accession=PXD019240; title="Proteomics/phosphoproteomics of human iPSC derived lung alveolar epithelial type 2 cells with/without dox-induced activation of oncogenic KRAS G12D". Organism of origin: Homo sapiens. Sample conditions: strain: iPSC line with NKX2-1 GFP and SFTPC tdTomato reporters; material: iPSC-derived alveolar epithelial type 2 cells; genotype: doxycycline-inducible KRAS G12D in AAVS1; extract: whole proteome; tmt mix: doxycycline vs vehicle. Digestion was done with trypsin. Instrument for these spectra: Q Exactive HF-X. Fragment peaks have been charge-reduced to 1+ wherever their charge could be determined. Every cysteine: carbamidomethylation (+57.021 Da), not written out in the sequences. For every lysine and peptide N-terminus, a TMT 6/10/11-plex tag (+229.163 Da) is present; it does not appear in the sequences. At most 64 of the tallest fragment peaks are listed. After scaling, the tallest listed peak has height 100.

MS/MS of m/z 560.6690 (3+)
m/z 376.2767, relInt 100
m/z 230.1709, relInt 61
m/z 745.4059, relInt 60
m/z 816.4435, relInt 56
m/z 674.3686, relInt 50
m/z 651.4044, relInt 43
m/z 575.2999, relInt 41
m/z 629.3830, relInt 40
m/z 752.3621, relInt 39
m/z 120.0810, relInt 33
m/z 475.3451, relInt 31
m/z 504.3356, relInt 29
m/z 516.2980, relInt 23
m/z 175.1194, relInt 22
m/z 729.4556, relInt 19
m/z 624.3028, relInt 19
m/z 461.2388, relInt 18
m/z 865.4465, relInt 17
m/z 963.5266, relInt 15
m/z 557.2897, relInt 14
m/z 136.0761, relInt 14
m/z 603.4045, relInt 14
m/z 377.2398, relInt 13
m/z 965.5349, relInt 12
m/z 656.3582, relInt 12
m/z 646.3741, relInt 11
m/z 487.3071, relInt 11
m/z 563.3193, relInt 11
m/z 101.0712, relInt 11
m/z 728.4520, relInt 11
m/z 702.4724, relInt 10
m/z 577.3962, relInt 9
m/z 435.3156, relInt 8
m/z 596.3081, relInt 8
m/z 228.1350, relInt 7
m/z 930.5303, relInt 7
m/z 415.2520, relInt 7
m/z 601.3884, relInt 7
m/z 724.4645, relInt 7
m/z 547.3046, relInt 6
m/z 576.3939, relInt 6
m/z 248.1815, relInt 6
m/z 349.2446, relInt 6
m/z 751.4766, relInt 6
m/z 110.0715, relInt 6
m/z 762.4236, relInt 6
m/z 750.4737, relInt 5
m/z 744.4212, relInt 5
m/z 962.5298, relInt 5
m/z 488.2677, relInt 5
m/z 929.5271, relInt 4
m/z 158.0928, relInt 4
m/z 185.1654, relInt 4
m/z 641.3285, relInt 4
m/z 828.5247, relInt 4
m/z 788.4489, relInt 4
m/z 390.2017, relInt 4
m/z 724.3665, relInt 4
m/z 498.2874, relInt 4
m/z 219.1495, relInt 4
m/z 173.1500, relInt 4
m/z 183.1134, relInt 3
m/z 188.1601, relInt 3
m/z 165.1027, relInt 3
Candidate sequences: {"CAYQILVQVK": "very strong"}
Modified residues: only the fixed ones
Theoretical neutral mass: 1678.9846 Da
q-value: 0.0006
From protein: Serine/threonine-protein phosphatase 5 (PPP5C, P53041)
Location: 208-217
Species: Homo sapiens
Measured neutral mass: 1678.985 Da
Peaks accounted for: 101.0712 is imm. Q, 136.0761 is imm. Y, 230.1709 is cleaved tag, 376.2767 is y1+, 390.2017 is b1+, 461.2388 is b2+, 475.3451 is y2+, 596.3081 is a3+, 603.4045 is y3+, 624.3028 is b3+, 702.4724 is y4+, 724.3665 is a4+, 752.3621 is b4+, 865.4465 is b5+
Another precursor seems to contribute: SGNSVAALVFQK (3+, m/z 560.33): 488.2677 is b3+, 504.3356 is y2+, 575.2999 is b4+, 651.4044 is y3+, 674.3686 is b5+, 745.4059 is b6+, 750.4737 is y4+, 816.4435 is b7+, 929.5271 is b8+